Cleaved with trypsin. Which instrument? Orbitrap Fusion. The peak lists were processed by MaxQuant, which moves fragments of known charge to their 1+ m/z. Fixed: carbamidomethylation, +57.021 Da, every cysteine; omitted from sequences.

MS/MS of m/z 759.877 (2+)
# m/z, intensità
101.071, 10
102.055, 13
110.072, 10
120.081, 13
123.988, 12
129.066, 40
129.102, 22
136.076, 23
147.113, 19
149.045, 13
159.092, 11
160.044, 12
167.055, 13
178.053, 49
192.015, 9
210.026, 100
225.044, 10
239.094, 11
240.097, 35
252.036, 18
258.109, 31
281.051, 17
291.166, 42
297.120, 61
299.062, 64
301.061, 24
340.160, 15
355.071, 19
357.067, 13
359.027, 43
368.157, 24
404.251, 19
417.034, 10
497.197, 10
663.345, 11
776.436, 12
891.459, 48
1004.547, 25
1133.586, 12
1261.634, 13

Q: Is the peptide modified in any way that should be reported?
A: None to report.

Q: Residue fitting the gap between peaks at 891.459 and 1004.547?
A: For a gap of 113.088, the match is leucine or isoleucine (L/I), with residue mass 113.084.

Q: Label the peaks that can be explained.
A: 101.071: Imm-Q; 102.055: a1; 129.102: y1-H2O; 147.113: y1; 240.097: b2-H2O; 258.109: b2; 291.166: y3; 297.120: b3-H2O; 368.157: b4-H2O; 404.251: y4; 497.197: b5-H2O; 663.345: y6; 776.436: y7; 891.459: y8; 1004.547: y9; 1133.586: y10; 1261.634: y12

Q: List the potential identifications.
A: EQGAEIDLCVIGSK (99%)

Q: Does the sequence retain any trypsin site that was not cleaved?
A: There are none.